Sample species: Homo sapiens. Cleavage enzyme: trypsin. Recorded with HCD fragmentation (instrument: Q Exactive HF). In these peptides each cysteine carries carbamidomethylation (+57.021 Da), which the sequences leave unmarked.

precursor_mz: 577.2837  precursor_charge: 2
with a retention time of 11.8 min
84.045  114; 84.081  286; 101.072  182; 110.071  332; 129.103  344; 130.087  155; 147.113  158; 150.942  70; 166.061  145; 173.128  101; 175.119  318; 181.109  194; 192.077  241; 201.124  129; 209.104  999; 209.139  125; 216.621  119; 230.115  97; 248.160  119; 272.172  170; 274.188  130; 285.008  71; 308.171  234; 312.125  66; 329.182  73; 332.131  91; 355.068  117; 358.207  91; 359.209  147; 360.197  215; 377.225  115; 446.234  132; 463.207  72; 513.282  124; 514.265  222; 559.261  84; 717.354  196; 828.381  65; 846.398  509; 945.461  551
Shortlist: {"AHVEAAEEAAR": "confident"}
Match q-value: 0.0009
Protein: E3 ubiquitin-protein ligase TRIM56 (TRIM56, Q9BRZ2)
Residues: 279-289
Protein's organism: Homo sapiens
Precursor neutral mass: 1152.553 Da
Annotated peaks: 84.045 (imm. E-H2O), 110.071 (imm. H), 175.119 (y1), 181.109 (a2), 209.104 (b2), 308.171 (b3), 446.234 (y4), 717.354 (y7), 828.381 (y8-H2O), 846.398 (y8), 945.461 (y9)